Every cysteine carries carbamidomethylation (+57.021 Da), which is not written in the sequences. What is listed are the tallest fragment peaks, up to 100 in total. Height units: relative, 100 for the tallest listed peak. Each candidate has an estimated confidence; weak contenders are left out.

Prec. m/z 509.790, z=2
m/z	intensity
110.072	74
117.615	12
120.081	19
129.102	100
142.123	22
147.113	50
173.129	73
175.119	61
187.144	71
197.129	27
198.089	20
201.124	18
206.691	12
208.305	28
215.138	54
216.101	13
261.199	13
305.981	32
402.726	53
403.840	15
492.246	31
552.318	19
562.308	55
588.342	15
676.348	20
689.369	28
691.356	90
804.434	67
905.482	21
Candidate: LTLEMQRK (prob. 0.98)
Modifications: none
Bond coverage: 5 of 7
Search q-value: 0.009
Interpreted peaks:
y1-18: 129.102
y5: 691.356
a2: 187.144
y6: 804.434
y4: 562.308
b2: 215.138
y6(2+): 402.726
y1: 147.113
b2-18: 197.129
y7: 905.482

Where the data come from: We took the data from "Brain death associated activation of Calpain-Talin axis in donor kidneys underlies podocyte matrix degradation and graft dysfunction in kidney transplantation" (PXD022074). organism=Homo sapiens. Sample conditions: run type: fraction series; material: kidney cortex biopsy, pooled; fraction: gel slice 11. Peptides were generated by digestion with trypsin. Instrument used: Q Exactive HF.